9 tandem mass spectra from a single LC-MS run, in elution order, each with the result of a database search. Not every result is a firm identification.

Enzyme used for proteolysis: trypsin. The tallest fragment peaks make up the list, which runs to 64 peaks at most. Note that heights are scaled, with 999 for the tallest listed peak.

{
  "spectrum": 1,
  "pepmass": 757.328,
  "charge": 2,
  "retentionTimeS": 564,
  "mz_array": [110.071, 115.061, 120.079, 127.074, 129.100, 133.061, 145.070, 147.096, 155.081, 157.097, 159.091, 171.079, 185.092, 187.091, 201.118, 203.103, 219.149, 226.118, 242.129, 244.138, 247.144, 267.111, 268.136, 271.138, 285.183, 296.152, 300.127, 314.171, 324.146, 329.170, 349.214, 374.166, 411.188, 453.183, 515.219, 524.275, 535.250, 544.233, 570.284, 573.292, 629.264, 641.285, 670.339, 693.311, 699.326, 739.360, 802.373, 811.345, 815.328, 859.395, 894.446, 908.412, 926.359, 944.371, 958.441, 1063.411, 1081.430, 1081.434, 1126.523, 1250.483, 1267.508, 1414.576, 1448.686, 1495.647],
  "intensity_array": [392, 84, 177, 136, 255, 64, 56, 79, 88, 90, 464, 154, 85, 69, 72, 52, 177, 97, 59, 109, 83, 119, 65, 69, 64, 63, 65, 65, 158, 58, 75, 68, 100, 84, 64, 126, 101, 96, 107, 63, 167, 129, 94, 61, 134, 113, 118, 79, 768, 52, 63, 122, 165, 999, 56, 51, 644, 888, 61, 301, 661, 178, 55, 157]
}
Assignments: 515.219: y5, 629.264: y6 +N, 815.328: y8 +GE, 944.371: y9 +E, 1081.430: y10 +H, 1267.508: y11 +W, 1414.576: y12 +F, 247.144: b2 +VF, 570.284: b4 +WH, 699.326: b5 +E, 926.359: y9-H2O, 1063.411: y10-H2O, 1250.483: y11-NH3, 219.149: a2, 267.111: int HE, 296.152: int WH-CO, 324.146: int WH, 110.071: imm(H), 120.079: imm(F), 159.091: imm(W)
Match: VFWHEGENGED(-18.01)GR
Assignment confidence: likely, 65%
Other possibilities: VFWHEGENGE(-18.01)DGR (unlikely, 20%)

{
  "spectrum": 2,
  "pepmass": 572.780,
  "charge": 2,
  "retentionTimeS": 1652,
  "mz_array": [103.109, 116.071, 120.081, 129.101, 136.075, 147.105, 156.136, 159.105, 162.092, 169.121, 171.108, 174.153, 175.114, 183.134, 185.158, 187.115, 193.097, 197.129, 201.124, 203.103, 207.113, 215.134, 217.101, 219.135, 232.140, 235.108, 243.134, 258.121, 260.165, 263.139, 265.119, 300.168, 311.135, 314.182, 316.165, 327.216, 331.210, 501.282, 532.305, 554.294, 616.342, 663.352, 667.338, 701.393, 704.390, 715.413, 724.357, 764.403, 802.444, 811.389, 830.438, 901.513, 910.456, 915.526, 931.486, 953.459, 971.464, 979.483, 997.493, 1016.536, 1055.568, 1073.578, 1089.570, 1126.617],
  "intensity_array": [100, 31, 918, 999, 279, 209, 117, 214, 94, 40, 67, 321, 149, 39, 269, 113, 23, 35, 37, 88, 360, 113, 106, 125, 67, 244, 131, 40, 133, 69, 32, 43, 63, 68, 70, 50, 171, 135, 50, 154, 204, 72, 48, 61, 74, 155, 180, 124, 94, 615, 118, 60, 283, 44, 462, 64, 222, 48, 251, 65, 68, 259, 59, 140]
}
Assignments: 667.338: y5, 724.357: y6 +G, 811.389: y7 +S, 910.456: y8 +V, 997.493: y9 +S, 235.108: b2 +FS, 979.483: y9-H2O, 217.101: b2-H2O, 316.165: b3-H2O, 207.113: a2, 120.081: imm(F), 136.075: imm(Y)
Match: FSVSGDYQ(+0.98)LK
Assignment confidence: probable, 90%

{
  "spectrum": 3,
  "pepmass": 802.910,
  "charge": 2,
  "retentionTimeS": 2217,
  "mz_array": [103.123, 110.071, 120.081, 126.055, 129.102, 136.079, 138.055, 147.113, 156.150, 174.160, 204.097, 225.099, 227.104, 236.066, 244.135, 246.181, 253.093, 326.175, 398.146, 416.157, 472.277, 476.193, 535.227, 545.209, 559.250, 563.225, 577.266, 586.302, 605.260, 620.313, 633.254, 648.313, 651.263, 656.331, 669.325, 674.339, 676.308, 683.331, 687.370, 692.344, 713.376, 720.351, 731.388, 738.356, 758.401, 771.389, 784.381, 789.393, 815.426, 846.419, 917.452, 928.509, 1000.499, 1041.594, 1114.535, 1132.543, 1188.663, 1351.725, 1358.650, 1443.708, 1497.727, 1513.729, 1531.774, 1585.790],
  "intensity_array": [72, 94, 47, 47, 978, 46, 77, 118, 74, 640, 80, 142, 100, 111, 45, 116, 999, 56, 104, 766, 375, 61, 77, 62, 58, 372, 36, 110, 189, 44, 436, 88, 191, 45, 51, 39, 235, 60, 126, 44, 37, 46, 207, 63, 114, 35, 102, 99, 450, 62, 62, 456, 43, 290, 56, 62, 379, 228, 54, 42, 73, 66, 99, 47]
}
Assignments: 147.113: y1 +K, 246.181: y2 +V, 472.277: y4 +PE, 687.370: y6 +TN, 758.401: y7 +A, 815.426: y8 +G, 928.509: y9 +L, 1041.594: y10 +I, 1188.663: y11 +F, 1351.725: y12 +Y, 253.093: b2 +DH, 416.157: b3 +Y, 563.225: b4 +F, 676.308: b5 +I, 789.393: b6 +L, 846.419: b7 +G, 917.452: b8 +A, 1132.543: b10 +TN, 1358.650: b12 +PE, 129.102: y1-H2O, 398.146: b3-H2O, 545.209: b4-H2O, 771.389: b6-H2O, 1114.535: b10-H2O, 720.351: b13-H2O²⁺, 225.099: a2, 535.227: a4, 648.313: a5, 227.104: int PE, 110.071: imm(H), 120.081: imm(F)
Match: DHYFILGATNPEVK selected as M+1
Assignment confidence: confident, 99%

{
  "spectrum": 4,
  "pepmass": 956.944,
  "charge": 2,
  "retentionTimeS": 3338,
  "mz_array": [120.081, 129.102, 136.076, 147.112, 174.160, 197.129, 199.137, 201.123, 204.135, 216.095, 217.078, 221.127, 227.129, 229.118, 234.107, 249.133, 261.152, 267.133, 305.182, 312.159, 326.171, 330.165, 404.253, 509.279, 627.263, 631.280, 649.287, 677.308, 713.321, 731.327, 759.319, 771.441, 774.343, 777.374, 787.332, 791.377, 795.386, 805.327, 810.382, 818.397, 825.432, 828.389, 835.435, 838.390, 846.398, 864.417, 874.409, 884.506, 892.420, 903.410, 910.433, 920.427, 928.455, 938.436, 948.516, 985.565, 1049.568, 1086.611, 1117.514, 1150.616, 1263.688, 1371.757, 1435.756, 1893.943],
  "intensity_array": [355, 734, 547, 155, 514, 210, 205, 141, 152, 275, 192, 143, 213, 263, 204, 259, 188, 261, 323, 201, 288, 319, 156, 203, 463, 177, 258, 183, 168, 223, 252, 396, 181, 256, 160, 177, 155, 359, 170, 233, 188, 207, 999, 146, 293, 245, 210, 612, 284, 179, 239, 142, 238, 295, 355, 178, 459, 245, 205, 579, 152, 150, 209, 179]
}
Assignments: 234.107: y2 +NT, 795.386: y7, 910.433: y8 +D, 846.398: b7, 903.410: b8 +G, 1117.514: b10 +VD, 216.095: y2-H2O, 217.078: y2-NH3, 330.165: y3-NH3, 777.374: y7-H2O, 892.420: y8-H2O, 197.129: b2-H2O, 326.171: b3-H2O, 828.389: b7-H2O, 818.397: a7, 312.159: int VDP, 627.263: int PEEGVD, 120.081: imm(F), 136.076: imm(Y)
Match: ITEFPEEGVDPSTYLNT selected as M+1
Assignment confidence: probable, 85%

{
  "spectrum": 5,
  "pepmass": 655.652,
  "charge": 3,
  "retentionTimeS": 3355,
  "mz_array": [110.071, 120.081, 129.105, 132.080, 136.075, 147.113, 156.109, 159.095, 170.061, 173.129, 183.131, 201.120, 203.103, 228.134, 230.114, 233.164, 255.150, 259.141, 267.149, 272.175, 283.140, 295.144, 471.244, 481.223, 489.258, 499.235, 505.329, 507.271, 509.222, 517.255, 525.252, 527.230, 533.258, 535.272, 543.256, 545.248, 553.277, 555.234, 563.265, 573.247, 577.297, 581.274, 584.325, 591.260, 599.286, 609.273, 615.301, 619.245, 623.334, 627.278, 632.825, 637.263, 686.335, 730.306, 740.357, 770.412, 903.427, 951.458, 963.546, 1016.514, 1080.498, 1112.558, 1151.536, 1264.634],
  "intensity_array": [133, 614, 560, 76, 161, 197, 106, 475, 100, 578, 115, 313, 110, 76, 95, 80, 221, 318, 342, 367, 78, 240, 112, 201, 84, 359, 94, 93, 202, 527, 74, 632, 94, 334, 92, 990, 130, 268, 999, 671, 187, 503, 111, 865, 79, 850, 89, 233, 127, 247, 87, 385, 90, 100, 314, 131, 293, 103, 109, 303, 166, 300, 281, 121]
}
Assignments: 147.113: y1 +K, 951.458: y7, 1080.498: y8 +E, 1151.536: y9 +A, 1264.634: y10 +L, 730.306: b12-H2O²⁺, 272.175: a2, 110.071: imm(H), 136.075: imm(Y), 159.095: imm(W)
Match: WLSGEQLAEM(+15.99)YH(+15.99)ELVK
Assignment confidence: unlikely, 35%

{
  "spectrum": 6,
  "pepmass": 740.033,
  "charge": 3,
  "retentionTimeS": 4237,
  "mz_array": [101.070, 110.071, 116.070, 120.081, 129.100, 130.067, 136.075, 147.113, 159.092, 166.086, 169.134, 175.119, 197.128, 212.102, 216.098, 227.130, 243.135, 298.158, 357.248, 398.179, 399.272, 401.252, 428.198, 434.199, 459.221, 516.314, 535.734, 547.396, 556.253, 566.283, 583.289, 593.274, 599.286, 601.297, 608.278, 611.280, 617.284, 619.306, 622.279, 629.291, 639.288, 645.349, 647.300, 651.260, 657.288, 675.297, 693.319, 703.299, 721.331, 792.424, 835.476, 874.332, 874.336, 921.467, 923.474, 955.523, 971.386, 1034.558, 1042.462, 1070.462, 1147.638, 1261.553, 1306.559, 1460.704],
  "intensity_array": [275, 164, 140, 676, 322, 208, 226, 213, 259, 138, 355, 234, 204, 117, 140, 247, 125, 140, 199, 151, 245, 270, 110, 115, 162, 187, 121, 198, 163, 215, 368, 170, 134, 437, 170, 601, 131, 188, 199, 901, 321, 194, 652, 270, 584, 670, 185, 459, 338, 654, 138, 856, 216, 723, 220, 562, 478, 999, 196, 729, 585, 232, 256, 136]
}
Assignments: 175.119: y1 +R, 516.314: y4 +ELV, 645.349: y5 +E, 792.424: y6 +F, 921.467: y7 +E, 1034.558: y8 +L, 1147.638: y9 +I, 874.336: b7, 971.386: b8 +P, 1070.462: b9 +V, 535.734: b9²⁺, 1042.462: a9, 120.081: imm(F)
Match: RNPEDM(+15.99)DPVILEFEELVR selected as M+1
Assignment confidence: probable, 90%
Other possibilities: RNP(+15.99)EDMDPVILEFEELVR selected as M+1 (unlikely, 5%)

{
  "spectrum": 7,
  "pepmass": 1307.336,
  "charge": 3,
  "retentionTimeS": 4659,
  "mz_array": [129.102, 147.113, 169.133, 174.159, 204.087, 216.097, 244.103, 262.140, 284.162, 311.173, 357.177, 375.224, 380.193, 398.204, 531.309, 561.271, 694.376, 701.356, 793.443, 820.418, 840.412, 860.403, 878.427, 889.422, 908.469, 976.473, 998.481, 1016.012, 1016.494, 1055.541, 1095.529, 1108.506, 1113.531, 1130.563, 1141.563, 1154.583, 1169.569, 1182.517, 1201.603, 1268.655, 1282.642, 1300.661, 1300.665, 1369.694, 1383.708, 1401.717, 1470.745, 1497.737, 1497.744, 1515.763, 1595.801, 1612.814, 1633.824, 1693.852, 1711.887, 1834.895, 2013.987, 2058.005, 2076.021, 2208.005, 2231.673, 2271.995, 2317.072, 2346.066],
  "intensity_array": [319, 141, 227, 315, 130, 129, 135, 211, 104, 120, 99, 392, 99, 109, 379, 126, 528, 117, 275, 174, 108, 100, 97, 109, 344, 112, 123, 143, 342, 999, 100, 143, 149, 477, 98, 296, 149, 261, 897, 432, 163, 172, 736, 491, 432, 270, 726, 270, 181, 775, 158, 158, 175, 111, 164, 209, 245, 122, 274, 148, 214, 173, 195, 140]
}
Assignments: 147.113: y1 +K, 262.140: y2 +D, 375.224: y3 +I, 531.309: y5 +GV, 694.376: y6 +Y, 793.443: y7 +V, 908.469: y8 +D, 1055.541: y9 +F, 1268.655: y11 +NV, 1369.694: y12 +T, 1470.745: y13 +T, 1633.824: y14 +Y, 1834.895: y16 +SN, 1016.012: y18²⁺ +PV, 1383.708: b24²⁺, 129.102: y1-H2O, 2013.987: y18-NH3, 1497.744: b26-H2O²⁺, 284.162: int PVS, 311.173: int NPV, 357.177: int ENL, 398.204: int NPVS, 561.271: int PVSNY
Match: FVKENLFFTHQLAVTNPVSNYTTNVFDVYGVIDK
Assignment confidence: probable, 90%
Specificity: one end was not made by the enzyme

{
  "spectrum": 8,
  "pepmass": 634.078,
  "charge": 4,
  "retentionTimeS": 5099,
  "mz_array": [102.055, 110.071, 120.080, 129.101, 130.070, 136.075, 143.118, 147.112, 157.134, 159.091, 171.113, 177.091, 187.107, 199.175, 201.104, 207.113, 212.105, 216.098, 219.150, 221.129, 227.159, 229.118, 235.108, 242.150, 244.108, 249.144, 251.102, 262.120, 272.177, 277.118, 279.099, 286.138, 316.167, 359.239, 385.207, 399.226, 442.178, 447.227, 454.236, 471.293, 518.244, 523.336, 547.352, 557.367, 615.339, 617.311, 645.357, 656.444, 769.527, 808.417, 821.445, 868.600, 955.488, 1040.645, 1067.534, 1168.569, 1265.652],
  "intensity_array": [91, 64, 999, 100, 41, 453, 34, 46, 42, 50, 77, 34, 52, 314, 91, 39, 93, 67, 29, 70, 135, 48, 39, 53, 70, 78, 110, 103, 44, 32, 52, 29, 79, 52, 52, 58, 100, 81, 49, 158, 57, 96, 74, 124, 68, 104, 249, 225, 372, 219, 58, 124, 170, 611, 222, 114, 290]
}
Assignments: 147.112: y1 +K, 471.293: y4 +PNL, 645.357: y6 +SS, 808.417: y7 +Y, 955.488: y8 +F, 316.167: b2 +W(+15.99)I, 518.244: b4 +MA, 617.311: b5 +V, 129.101: y1-H2O, 242.150: int AVA, 102.055: imm(E), 120.080: imm(F), 136.075: imm(Y), 159.091: imm(W)
Match: W(+15.99)IMAVAESQVFSVLFYSSPNLK selected as M+1
Assignment confidence: likely, 65%
Other possibilities: WIM(+15.99)AVAESQVFSVLFYSSPNLK selected as M+1 (unlikely, 25%)

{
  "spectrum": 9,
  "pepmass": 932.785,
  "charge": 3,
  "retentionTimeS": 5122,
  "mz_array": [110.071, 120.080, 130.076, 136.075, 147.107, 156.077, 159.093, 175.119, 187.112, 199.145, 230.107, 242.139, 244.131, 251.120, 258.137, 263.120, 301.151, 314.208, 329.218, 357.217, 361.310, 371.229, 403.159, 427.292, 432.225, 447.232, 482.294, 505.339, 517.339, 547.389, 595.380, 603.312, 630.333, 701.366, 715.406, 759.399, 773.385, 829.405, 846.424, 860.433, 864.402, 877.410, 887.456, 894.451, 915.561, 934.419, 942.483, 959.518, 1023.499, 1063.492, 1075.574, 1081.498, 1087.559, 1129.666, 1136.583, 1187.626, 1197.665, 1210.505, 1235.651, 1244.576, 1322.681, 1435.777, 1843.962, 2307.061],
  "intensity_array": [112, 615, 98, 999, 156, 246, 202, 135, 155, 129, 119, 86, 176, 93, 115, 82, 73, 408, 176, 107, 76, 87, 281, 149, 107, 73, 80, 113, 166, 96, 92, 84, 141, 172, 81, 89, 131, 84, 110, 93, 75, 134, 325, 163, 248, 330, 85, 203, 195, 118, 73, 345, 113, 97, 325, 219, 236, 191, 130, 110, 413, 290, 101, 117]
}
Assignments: 156.077: y1 +H, 432.225: y3 +YI, 877.410: y7, 934.419: y8 +G, 1081.498: y9 +F, 1244.576: y10 +Y, 244.131: b3 +VSG, 357.217: b4 +I, 846.424: b8, 959.518: b9 +I, 1187.626: b11 +ID, 1063.492: y9-H2O, 829.405: b8-NH3, 942.483: b9-NH3, 329.218: a4, 371.229: int SGIL, 110.071: imm(H), 120.080: imm(F), 136.075: imm(Y)
Match: VSGILFDNIIDYTTYFGTNTEYIH
Assignment confidence: probable, 90%
Specificity: one end was not made by the enzyme